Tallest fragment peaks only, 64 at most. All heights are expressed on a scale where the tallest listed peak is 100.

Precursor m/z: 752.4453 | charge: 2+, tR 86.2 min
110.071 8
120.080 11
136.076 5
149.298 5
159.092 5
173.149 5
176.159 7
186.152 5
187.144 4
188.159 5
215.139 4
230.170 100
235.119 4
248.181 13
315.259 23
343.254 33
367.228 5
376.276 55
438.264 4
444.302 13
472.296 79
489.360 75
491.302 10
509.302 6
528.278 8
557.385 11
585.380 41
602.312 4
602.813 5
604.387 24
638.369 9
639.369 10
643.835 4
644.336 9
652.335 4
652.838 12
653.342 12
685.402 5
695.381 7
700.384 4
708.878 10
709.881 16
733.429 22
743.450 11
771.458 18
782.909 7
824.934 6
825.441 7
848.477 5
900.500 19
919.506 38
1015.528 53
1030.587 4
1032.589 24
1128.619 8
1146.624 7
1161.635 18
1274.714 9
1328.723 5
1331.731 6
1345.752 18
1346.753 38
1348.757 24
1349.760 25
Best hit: [TMT6plex]-LEIWEDLK[TMT6plex] [0.99]
Calculated mass: 1502.8750 Da
Share of listed intensity explained: 63%
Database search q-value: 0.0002
Precursor neutral mass: 1502.876 Da
Residues whose order the peaks leave open: none
Annotation: y1 376.28, y2 489.36, y3 604.39, y4 733.43, y5 919.51, y6 1032.59, y7 1161.64, b1 343.25, b2 472.30, b3 585.38, b4 771.46, b5 900.50, b6 1015.53, b7 1128.62, a1 315.26, a2 444.30, a3 557.39, Imm-W 159.09, whole tag 230.17

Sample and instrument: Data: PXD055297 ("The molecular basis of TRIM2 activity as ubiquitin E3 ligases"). The study covers Homo sapiens and Mus musculus. The sample: method: TMT isobaric labelling, high pH reversed-phase fractionation, nanoLC-MS/MS DDA; fraction: fraction 3. The proteins were cleaved with trypsin. The method of fragmentation was HCD.